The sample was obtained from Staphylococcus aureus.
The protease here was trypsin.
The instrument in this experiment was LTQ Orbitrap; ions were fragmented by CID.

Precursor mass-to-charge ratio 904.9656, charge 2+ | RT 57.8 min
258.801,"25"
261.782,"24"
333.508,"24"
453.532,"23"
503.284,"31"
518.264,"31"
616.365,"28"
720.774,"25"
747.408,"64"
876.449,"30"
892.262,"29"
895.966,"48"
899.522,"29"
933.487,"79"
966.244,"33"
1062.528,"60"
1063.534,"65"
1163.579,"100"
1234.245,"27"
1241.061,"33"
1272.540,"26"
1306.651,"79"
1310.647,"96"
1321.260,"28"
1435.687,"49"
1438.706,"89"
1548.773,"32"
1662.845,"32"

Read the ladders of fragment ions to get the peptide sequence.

Since the precursor at m/z 904.9656 has charge 2+, its neutral mass is 1807.917 Da.

y series (read from the C-terminus; start 19.018, water plus a proton):
y ion 503.284: +484.266 = an unread stretch
y ion 616.365: +113.081 = L/I
y ion 933.487: +317.122 = a gap (could be M + W, in either order)
y ion 1163.579: +230.092 = a gap (could be E + T, or M + V, in either order)
y ion 1310.647: +147.068 = F
y ion 1438.706: +128.059 = Q
Last y ion to whole peptide (MH+): 370.22 = an unread stretch

From the N-terminus, the b series, with one proton (1.007) as its origin:
b ion 747.408: +746.401 = an unread stretch
b ion 876.449: +129.041 = E
b ion 1062.528: +186.079 = W
b ion 1306.651: +244.123 = a gap (could be F + P, or L/I + M, in either order)
b ion 1435.687: +129.036 = E
b ion 1548.773: +113.086 = L/I
How far from the last b ion to MH+ minus water? 242.14 = a gap (could be E + L/I, or K + N, in either order)

Between the cleavages of b 747.408 and y 1163.579, by the precursor mass: 101.06 = T
Between the cleavages of b 1062.528 and y 616.365, by the precursor mass: 131.04 = M

What the steps support is [370.22 Da]QFTEWMLEL[242.14 Da]; they leave the rest open. L is written for L/I.

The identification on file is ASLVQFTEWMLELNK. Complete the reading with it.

370.22 = ASLV (calculated 370.222)
242.14 = NK (calculated 242.138)
Calculated mass 1807.918 Da; observed 1807.917 Da.

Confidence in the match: high
Fragment ions:
mz,ion
503.284,y4
616.365,y5 +L
933.487,y7 +WM
1163.579,y9 +TE
1310.647,y10 +F
1438.706,y11 +Q
747.408,b7
876.449,b8 +E
1062.528,b9 +W
1306.651,b11 +ML
1435.687,b12 +E
1548.773,b13 +L
895.966,precursor-H2O++
1063.534,b9 isotope